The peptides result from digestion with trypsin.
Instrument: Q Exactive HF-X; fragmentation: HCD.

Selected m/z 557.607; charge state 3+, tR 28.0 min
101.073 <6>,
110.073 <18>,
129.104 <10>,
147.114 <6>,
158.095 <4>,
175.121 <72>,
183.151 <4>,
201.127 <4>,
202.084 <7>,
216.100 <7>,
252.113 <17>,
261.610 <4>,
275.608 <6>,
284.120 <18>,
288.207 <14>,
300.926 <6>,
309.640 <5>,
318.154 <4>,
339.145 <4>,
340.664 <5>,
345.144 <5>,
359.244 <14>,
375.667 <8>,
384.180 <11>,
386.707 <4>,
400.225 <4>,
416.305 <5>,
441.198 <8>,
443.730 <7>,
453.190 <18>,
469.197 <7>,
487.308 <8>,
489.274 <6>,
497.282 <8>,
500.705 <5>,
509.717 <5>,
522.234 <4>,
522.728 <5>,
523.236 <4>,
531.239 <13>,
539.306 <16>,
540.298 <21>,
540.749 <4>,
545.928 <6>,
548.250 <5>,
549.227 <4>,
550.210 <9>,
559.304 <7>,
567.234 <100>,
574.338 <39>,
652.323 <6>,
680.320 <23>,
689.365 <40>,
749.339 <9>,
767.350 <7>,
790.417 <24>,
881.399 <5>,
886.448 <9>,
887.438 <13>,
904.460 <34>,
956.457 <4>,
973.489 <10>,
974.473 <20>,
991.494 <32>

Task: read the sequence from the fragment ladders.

Converting the precursor at m/z 557.607 (3+) to neutral mass gives 1669.799 Da.

The y ladder begins at 19.018 (water plus a proton) and is read from the C-terminus:
y1 175.121: +156.103 = R
y2 288.207: +113.086 = L/I
y3 359.244: +71.037 = A
y4 487.308: +128.064 = Q
y5 574.338: +87.030 = S
y6 689.365: +115.027 = D
y7 790.417: +101.052 = T
y8 904.460: +114.043 = N
y9 991.494: +87.034 = S
From: last y ion; to: whole peptide (MH+); difference: 679.31 = an unresolved gap

b series, read from the N-terminus, starting from a proton (1.007):
b2 252.113: +251.106 = a gap that may be H + N (this step gives no order)
b3 339.145: +87.032 = S
b4 453.190: +114.045 = N
b5 567.234: +114.044 = N
b6 680.320: +113.086 = L/I
b7 767.350: +87.030 = S
b8 881.399: +114.049 = N

Result: {251.106}SNNLSNTDSQALR, incomplete where a mass is shown. Mass does not tell L from I, so L stands for either.

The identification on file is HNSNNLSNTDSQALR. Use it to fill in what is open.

The gap of 251.106 is HN, calculated 251.102.
Peptide mass: 1669.777 Da (calculated).

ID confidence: confident, 99%
Peak assignments:
- y1 +R, 175.121
- y2 +L, 288.207
- y3 +A, 359.244
- y4 +Q, 487.308
- y5 +S, 574.338
- y6 +D, 689.365
- y7 +T, 790.417
- y8 +N, 904.460
- y9 +S, 991.494
- b2 +HN, 252.113
- b3 +S, 339.145
- b4 +N, 453.190
- b5 +N, 567.234
- b5²⁺, 284.120
- b6 +L, 680.320
- b6²⁺, 340.664
- b7 +S, 767.350
- b7²⁺, 384.180
- b8 +N, 881.399
- b8²⁺, 441.198
- y1-NH3, 158.095
- y7-H2O²⁺, 386.707
- y8-H2O, 886.448
- y8-NH3, 887.438
- y8-H2O²⁺, 443.730
- y9-H2O, 973.489
- y9-NH3, 974.473
- b5-H2O, 549.227
- b5-NH3, 550.210
- b5-NH3²⁺, 275.608
- b7-H2O, 749.339
- b7-NH3²⁺, 375.667
- a6, 652.323
- internal LS, 201.127
- internal NS, 202.084
- internal NT, 216.100
- internal SQAL, 400.225
- Q immonium, 101.073
- H immonium, 110.073